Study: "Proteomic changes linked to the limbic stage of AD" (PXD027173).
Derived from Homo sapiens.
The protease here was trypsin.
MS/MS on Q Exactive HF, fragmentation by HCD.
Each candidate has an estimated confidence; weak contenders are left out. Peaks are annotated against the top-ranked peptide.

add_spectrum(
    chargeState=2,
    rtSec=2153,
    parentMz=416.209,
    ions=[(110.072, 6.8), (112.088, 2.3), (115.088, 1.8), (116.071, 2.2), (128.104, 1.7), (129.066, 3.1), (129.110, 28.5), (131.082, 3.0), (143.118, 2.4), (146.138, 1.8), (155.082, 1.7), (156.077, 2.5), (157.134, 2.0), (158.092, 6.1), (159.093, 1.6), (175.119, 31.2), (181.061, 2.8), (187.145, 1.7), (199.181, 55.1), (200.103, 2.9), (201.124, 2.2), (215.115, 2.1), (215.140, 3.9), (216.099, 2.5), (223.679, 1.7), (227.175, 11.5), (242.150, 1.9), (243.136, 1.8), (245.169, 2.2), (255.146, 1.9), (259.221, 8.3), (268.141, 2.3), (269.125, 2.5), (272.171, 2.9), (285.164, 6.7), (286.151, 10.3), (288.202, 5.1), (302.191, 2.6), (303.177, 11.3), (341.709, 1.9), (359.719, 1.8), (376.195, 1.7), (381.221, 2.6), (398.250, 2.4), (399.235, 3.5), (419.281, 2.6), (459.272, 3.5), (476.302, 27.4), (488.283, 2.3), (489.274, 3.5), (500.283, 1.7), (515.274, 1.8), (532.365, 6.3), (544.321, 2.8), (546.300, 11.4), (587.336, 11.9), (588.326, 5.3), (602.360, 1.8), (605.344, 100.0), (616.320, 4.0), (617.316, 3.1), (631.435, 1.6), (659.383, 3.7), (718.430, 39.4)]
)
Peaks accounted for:
- 175.12: y1 +R
- 303.18: y3 +AG
- 459.27: y4 +R
- 588.33: y5 +E
- 158.09: y1-NH3
- 215.12: y2-NH3
- 286.15: y3-NH3
- 216.10: a2
- 112.09: Imm-R-NH3
Leading candidate: QDERAGR (65%) / SQTGWPR (5%)
More than one sequence is compatible with the scan.
Neutral mass: 830.403 Da